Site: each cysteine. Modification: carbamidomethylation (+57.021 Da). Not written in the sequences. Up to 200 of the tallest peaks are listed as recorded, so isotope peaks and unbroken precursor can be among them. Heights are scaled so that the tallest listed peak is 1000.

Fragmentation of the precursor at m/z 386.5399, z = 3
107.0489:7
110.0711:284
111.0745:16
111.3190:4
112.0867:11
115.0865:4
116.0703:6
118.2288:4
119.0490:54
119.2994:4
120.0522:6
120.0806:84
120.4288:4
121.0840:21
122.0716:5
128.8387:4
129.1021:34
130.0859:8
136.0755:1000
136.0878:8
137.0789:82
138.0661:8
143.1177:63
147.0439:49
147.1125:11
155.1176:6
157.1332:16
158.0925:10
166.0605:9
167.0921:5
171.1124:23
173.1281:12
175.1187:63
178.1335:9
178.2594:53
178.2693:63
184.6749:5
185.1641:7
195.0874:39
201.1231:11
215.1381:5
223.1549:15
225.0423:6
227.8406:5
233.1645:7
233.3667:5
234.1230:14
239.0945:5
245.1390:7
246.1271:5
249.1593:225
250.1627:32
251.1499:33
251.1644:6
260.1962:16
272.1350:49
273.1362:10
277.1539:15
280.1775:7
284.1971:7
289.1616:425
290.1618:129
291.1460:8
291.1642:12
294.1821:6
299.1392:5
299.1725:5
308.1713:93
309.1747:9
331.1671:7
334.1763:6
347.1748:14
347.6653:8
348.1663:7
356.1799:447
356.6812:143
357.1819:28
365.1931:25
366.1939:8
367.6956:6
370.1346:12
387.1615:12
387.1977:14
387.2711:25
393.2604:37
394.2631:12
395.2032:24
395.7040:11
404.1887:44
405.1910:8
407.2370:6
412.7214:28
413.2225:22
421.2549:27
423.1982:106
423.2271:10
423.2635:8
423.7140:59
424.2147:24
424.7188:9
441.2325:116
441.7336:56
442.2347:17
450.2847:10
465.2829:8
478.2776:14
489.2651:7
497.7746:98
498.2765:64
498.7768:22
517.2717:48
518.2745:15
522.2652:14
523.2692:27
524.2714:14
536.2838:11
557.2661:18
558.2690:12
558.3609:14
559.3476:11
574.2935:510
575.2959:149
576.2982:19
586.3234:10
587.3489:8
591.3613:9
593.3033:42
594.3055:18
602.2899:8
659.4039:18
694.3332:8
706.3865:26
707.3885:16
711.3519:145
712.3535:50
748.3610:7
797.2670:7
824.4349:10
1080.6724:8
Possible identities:
- YLGLHGLDNR: 99%
Elemental formula: C51H80N16O15; Mass error: -0.9 ppm; Intensity explained: 80%; Cleavages seen: 9 of 9; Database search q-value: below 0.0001; Neutral mass: 1156.598 Da
Fragment matches:
- imm H, 110.0711
- imm H isotope, 111.0745
- imm R-NH3, 112.0867
- imm Y, 136.0755
- imm Y isotope, 137.0789
- internal LG-CO, 143.1177
- y1-NH3, 158.0925
- internal HG-CO, 167.0921
- internal LG, 171.1124
- y1, 175.1187
- internal HG, 195.0874
- internal LH-CO, 223.1549
- a2, 249.1593
- a2 isotope, 250.1627
- internal LH, 251.1499
- a2 2nd isotope, 251.1644
- y2-NH3, 272.1350
- y2-NH3 isotope, 273.1362
- b2, 277.1539
- internal LGL, 284.1971
- y2, 289.1616
- y2 isotope, 290.1618
- y2 2nd isotope, 291.1642
- internal GLH, 308.1713
- internal GLH isotope, 309.1747
- b3, 334.1763
- y6-H2O++, 347.1748
- y6-NH3++, 347.6653
- y6-NH3++ isotope, 348.1663
- y6++, 356.1799
- y6++ isotope, 356.6812
- y6++ 2nd isotope, 357.1819
- internal GLHG, 365.1931
- internal GLHG isotope, 366.1939
- y3, 404.1887
- y3 isotope, 405.1910
- y7++, 412.7214
- y7++ isotope, 413.2225
- internal LGLH, 421.2549
- internal HGLD, 423.1982
- y8++, 441.2325
- y8++ isotope, 441.7336
- y8++ 2nd isotope, 442.2347
- y9-NH3++, 489.2651
- y9++, 497.7746
- y9++ isotope, 498.2765
- y9++ 2nd isotope, 498.7768
- y4, 517.2717
- y4 isotope, 518.2745
- y5-NH3, 557.2661
- y5-NH3 isotope, 558.2690
- y5, 574.2935
- y5 isotope, 575.2959
- y5 2nd isotope, 576.2982
- y6, 711.3519
- y6 isotope, 712.3535
- y7, 824.4349

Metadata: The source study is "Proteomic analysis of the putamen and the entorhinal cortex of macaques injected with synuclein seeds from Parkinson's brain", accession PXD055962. The sample: organism: Papio (baboon). Proteolytic enzyme: trypsin. For these measurements the instrument was Orbitrap Fusion Lumos and fragmentation was done by HCD.